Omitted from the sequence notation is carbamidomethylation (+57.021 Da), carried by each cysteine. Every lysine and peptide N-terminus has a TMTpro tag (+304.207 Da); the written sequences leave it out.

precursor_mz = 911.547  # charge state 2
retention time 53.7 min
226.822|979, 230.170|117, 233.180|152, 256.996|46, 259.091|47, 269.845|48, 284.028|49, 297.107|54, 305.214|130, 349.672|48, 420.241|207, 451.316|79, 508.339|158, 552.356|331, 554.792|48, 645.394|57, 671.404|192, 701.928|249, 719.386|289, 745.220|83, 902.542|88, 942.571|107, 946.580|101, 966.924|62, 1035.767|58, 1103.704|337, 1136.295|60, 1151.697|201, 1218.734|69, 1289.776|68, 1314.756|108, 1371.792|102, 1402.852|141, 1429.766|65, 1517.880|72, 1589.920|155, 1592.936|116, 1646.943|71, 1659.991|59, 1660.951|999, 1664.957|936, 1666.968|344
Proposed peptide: DLADKYGK (confidence 99%)
PTMs: only the fixed ones; Calculated mass: 1821.0818 Da; Cleavages seen: 7 of 7; Order not shown by the fragments: none
Peak labels: {"305.214": "intact tag", "420.241": "b1", "451.316": "y1", "508.339": "y2", "552.356": "y4 2+", "645.394": "y6 2+", "671.404": "y3", "701.928": "y7 2+", "719.386": "b4", "902.542": "parent-H2O 2+", "1103.704": "y4", "1151.697": "b5", "1218.734": "y5", "1289.776": "y6", "1314.756": "b6", "1371.792": "b7", "1402.852": "y7"}

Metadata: Peptides were produced with trypsin as the protease. Acquisition was done on Orbitrap Fusion Lumos.